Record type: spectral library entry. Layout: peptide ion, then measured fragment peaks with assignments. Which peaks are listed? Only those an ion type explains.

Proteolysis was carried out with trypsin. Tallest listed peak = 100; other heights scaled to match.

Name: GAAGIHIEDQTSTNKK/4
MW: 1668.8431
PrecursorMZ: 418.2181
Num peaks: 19
101.071 100 a2
110.072 37 imm(H)
147.113 8 y1
239.115 5 b4-H2O
275.208 7 y2
289.168 4 y5^2+
308.171 9 int. GIH
339.694 5 y6^2+
379.209 15 int. AGIH
389.250 6 y3
490.301 17 y4
495.221 8 int. HIED
577.331 39 y5
678.378 27 y6
789.415 13 y7-NH3
864.419 11 b9
1283.620 7 y11-NH3
1300.648 14 y11
1541.799 8 y14
Reliability: 0.99

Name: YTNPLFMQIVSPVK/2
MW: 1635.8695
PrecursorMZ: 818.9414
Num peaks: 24
120.081 35 imm(F)
136.075 94 imm(Y)
147.112 19 y1
237.124 17 a2
247.109 23 b2-H2O
265.117 12 b2
325.186 11 int. NPL
343.231 23 y3
358.214 8 int. PLF
361.148 13 b3-H2O
379.160 6 b3
430.266 26 y4
459.185 5 b4-NH3
476.217 6 b4
529.332 9 y5
617.310 13 int. PLFMQ
642.416 10 y6
718.346 6 b6-H2O
736.361 7 b6
770.482 17 y7
901.519 45 y8
1048.588 78 y9
1161.681 18 y10
1258.722 100 y11
Reliability: 0.99

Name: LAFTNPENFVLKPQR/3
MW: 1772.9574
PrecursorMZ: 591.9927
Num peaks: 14
120.080 100 imm(F)
175.118 18 y1
341.145 11 int. NPE
363.166 7 int. FTN
400.231 31 y3
528.334 14 y4
641.410 26 y5
644.343 6 b6
740.476 20 y6
887.544 16 y7
1001.588 25 y8
1112.610 7 y9-H2O
1130.634 10 y9
1227.686 57 y10
Reliability: 0.99

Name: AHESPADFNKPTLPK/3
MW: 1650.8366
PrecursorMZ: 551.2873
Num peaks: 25
102.056 10 imm(E)
110.071 56 imm(H)
120.081 65 imm(F)
181.111 21 a2
209.105 83 b2
244.163 100 y2
267.109 17 int. HE
338.147 33 b3
357.252 8 y3
425.177 27 b4
440.289 8 y4-H2O
555.350 51 y5
593.271 10 b6
683.449 12 y6
708.294 37 b7
797.488 16 y7
855.363 15 b8
944.561 9 y8
969.414 15 b9
1059.589 13 y9
1227.678 36 y11
1314.707 12 y12
1425.744 12 y13-H2O
1443.750 12 y13
1580.802 22 y14
Reliability: 0.99

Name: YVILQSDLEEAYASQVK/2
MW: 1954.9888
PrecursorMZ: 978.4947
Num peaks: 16
129.102 62 y1-H2O
136.075 41 imm(Y)
263.137 100 b2
355.234 13 int. ILQ
376.223 52 b3
461.267 17 y4
532.311 22 y5
695.374 24 y6
766.410 27 y7
1024.495 33 y9
1137.577 27 y10
1252.605 28 y11
1339.636 85 y12
1449.677 43 y13-H2O
1467.695 37 y13
1580.769 26 y14
Reliability: 0.90

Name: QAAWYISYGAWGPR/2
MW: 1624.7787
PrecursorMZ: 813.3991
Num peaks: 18
136.076 32 imm(Y)
159.089 36 imm(W)
253.129 14 b3-H2O
258.124 10 int. AW
271.140 33 b3
412.200 16 int. AWGP
440.190 20 b4-NH3
457.216 6 b4
515.272 6 y4
602.280 8 b5-H2O
643.327 25 y6
804.390 26 prec-H2O^2+
806.402 20 y7
893.427 100 y8
1006.511 85 y9
1169.577 100 y10
1355.663 45 y11
1426.685 33 y12
Reliability: 0.99